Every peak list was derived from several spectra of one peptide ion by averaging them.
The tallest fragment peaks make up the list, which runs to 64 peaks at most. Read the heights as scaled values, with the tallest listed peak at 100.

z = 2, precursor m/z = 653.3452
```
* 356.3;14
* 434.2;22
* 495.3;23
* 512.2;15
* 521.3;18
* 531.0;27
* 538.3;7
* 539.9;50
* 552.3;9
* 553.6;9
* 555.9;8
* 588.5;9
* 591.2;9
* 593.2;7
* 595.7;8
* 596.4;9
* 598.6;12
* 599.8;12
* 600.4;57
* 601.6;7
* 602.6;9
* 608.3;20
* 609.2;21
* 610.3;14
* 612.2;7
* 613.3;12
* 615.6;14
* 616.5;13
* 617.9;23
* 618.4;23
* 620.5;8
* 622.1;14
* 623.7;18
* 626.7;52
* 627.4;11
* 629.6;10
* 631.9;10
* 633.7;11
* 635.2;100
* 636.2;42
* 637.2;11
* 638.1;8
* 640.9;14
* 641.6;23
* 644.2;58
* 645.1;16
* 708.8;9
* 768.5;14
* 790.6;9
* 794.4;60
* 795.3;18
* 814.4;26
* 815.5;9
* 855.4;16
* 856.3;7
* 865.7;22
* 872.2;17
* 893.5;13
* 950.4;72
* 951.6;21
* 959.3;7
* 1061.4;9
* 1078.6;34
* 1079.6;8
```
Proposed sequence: NLQGVC(cam)LSSSIK - confident
Mods: carbamidomethylation on C6
Molecular formula: C54H96N16O19S
Calculated mass: 1304.6758 Da
Intensity explained: 37%
Protein: Cell wall integrity protein scw1 (scw1, O74452)
Protein positions: 482-493
Organism: Schizosaccharomyces pombe
Order taken from the database: C6-L7, S10-K12
Identified fragments:
```
* 356.3;14 b3
* 434.2;22 y4
* 495.3;23 b5-17
* 512.2;15 b5
* 521.3;18 y5
* 531.0;27 n/a
* 538.3;7 n/a
* 539.9;50 y10^2
* 552.3;9 n/a
* 553.6;9 n/a
* 555.9;8 n/a
* 588.5;9 n/a
* 591.2;9 n/a
* 593.2;7 n/a
* 595.7;8 n/a
* 596.4;9 y11^2
* 598.6;12 n/a
* 599.8;12 n/a
* 600.4;57 n/a
* 601.6;7 n/a
* 602.6;9 n/a
* 608.3;20 n/a
* 609.2;21 n/a
* 610.3;14 n/a
* 612.2;7 n/a
* 613.3;12 n/a
* 615.6;14 n/a
* 616.5;13 n/a
* 617.9;23 n/a
* 618.4;23 n/a
* 620.5;8 n/a
* 622.1;14 n/a
* 623.7;18 n/a
* 626.7;52 n/a
* 627.4;11 n/a
* 629.6;10 n/a
* 631.9;10 n/a
* 633.7;11 n/a
* 635.2;100 n/a
* 636.2;42 n/a
* 637.2;11 n/a
* 638.1;8 n/a
* 640.9;14 n/a
* 641.6;23 n/a
* 644.2;58 prec-18^2
* 645.1;16 n/a
* 708.8;9 n/a
* 768.5;14 n/a
* 790.6;9 n/a
* 794.4;60 y7
* 795.3;18 y7 isotope
* 814.4;26 n/a
* 815.5;9 n/a
* 855.4;16 b8-17
* 856.3;7 b8-17 isotope
* 865.7;22 n/a
* 872.2;17 n/a
* 893.5;13 y8
* 950.4;72 y9
* 951.6;21 y9 isotope
* 959.3;7 b9
* 1061.4;9 n/a
* 1078.6;34 y10
* 1079.6;8 y10 isotope
```

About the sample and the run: The analysed material came from Schizosaccharomyces pombe. Fragmentation was carried out by CID. Low-resolution MS/MS; allow 0.5 m/z on fragment masses.